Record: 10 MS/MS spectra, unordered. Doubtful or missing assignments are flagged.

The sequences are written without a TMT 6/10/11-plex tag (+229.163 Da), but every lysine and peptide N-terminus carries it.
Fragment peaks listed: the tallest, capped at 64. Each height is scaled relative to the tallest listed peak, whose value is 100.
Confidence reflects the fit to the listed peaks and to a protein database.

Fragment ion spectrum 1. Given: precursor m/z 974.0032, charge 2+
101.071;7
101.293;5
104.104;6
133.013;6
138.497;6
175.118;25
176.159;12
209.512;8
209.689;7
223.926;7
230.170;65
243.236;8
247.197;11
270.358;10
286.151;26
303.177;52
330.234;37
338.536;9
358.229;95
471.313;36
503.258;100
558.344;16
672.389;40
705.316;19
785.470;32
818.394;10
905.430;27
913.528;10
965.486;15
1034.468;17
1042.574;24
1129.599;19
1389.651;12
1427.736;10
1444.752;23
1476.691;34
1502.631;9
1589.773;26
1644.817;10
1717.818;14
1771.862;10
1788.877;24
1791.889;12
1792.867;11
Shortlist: no confident match

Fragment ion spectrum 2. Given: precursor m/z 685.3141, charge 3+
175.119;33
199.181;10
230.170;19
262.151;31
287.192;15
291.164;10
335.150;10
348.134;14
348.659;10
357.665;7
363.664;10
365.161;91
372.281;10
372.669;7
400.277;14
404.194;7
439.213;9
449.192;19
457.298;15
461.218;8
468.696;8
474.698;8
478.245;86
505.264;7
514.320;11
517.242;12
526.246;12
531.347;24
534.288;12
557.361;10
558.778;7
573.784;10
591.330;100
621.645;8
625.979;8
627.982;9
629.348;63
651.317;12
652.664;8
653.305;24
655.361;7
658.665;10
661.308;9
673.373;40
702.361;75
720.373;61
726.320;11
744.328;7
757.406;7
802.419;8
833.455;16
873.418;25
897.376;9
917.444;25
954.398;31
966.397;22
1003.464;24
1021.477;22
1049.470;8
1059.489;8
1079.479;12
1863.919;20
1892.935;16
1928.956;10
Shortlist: no confident match

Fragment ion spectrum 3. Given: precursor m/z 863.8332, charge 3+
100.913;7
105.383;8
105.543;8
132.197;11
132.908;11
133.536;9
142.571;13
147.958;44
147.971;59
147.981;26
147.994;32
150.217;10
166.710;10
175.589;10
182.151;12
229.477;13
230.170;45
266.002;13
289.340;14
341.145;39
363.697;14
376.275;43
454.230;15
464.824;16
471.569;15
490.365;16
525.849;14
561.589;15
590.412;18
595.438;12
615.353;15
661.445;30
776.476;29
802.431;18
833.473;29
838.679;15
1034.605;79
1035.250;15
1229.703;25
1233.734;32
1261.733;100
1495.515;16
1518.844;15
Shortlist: {"KQGFDLNVPGGEIDATLK": 0.90}
Mods: only the fixed ones; Chemical formula: C108[13C]12H196N25[15N]3O34
Annotated peaks: 230.170 (tag ion), 341.145 (PGGE internal), 376.275 (y1), 454.230 (PGGEI internal), 590.412 (y3), 615.353 (y10++), 661.445 (y4), 776.476 (y5), 1034.605 (b5), 1229.703 (y10), 1233.734 (a7), 1261.733 (b7)

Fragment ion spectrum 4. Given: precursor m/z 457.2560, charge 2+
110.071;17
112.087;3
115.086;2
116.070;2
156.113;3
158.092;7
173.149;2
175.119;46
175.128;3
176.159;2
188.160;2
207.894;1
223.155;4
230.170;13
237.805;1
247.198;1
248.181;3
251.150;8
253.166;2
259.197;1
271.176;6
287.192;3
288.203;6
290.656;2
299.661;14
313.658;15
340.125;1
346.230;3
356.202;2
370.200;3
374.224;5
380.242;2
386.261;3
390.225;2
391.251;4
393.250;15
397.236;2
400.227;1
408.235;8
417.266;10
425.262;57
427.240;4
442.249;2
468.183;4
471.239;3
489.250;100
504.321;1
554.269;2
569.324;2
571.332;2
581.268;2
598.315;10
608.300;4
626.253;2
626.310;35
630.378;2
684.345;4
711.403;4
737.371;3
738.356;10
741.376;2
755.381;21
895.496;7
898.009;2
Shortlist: unknown

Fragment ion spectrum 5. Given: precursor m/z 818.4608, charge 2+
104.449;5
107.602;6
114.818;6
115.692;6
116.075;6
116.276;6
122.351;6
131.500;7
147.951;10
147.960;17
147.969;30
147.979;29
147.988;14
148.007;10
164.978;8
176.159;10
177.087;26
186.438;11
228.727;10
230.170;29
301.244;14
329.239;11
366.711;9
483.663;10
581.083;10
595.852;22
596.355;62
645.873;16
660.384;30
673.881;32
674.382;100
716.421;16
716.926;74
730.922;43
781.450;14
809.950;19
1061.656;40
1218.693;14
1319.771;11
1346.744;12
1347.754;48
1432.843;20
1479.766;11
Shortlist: no reliable match

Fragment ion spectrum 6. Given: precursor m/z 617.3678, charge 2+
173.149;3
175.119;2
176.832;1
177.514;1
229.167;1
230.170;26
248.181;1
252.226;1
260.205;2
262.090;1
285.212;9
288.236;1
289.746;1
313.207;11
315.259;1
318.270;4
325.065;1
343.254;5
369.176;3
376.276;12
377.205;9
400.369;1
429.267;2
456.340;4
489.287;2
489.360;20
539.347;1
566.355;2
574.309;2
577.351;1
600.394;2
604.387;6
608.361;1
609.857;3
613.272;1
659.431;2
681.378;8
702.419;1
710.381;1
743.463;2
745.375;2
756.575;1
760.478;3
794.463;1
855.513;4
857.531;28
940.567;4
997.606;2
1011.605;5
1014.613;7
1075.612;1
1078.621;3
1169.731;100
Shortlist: {"M(ox)PGVDIK": 0.75}
Annotated peaks: 230.170 (tag ion), 369.176 (PGVD internal), 376.276 (y1), 377.205 (b1), 429.267 (y6++), 489.360 (y2), 604.387 (y3), 608.361 (prec-H2O++), 681.378 (b5-CH4SO), 745.375 (b5), 760.478 (y5), 794.463 (b6-CH4SO), 857.531 (y6)

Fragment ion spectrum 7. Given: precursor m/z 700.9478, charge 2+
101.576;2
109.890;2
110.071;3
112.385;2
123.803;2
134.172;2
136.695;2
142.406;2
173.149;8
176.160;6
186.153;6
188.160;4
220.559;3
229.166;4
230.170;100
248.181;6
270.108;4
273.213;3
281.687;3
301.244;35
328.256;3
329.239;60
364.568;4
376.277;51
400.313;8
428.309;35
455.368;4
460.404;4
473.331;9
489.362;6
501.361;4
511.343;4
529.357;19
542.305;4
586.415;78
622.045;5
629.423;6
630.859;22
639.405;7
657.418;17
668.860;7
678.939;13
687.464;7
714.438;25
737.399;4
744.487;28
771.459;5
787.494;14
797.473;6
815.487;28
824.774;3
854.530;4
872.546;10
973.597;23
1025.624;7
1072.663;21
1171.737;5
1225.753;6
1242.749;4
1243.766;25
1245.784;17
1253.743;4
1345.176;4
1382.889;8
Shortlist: {"VISQPTAVK": 0.40}
Annotated peaks: 230.170 (tag ion), 301.244 (a1), 329.239 (b1), 376.277 (y1), 501.361 (a3), 511.343 (b3-H2O), 529.357 (b3), 629.423 (y4-H2O), 639.405 (b4-H2O), 657.418 (b4), 744.487 (y5), 854.530 (y6-H2O), 872.546 (y6), 1025.624 (b8), 1072.663 (y8)

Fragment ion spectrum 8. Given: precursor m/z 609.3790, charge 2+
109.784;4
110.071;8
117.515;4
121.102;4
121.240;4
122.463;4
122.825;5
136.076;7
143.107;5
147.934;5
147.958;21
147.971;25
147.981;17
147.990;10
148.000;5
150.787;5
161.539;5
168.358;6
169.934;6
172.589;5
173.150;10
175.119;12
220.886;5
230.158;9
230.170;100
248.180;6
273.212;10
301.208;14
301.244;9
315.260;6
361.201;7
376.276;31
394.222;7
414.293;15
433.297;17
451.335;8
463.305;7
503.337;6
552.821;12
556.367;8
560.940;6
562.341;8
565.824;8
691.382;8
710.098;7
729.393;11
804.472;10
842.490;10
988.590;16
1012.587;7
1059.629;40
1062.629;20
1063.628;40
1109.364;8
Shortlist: {"ALLEEGK": 0.90}
Mods: only the fixed ones; Chemical formula: C49[13C]8H98N10[15N]2O16
Annotated peaks: 230.170 (tag ion), 273.212 (a1), 301.208 (b1), 376.276 (y1), 394.222 (y5-NH3++), 414.293 (b2), 433.297 (y2), 562.341 (y3), 691.382 (y4), 804.472 (y5), 842.490 (b6)

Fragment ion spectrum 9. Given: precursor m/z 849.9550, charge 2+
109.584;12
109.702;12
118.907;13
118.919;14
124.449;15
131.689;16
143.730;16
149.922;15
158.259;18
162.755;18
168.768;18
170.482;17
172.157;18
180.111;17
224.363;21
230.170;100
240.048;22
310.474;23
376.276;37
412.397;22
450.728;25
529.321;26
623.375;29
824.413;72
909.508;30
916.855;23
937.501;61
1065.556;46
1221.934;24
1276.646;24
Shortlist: not identified

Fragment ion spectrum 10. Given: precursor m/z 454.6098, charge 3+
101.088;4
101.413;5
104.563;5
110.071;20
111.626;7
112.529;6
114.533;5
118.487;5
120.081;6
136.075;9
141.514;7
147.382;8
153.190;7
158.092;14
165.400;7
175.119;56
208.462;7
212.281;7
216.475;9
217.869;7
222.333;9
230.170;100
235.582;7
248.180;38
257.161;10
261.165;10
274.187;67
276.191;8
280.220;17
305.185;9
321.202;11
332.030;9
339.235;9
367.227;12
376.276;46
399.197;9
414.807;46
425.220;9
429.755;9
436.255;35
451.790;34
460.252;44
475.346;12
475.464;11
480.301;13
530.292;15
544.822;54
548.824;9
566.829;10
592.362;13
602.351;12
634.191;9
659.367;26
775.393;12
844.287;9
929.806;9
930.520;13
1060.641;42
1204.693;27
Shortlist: {"KSIDGEVR": 0.85}
Mods: only the fixed ones; Chemical formula: C53[13C]8H106N14[15N]2O18
Annotated peaks: 158.092 (y1-NH3), 175.119 (y1), 230.170 (tag ion), 257.161 (y2-NH3), 274.187 (y2), 451.790 (b4++), 460.252 (y4), 480.301 (b5++), 544.822 (b6++), 775.393 (y7)

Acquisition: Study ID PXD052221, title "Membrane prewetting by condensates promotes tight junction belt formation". The sample analysed here came from Canis lupus familiaris. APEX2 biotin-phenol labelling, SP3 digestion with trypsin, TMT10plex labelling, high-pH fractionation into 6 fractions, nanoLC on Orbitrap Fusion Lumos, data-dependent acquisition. The sample was digested using trypsin. Data acquired on Orbitrap Fusion Lumos.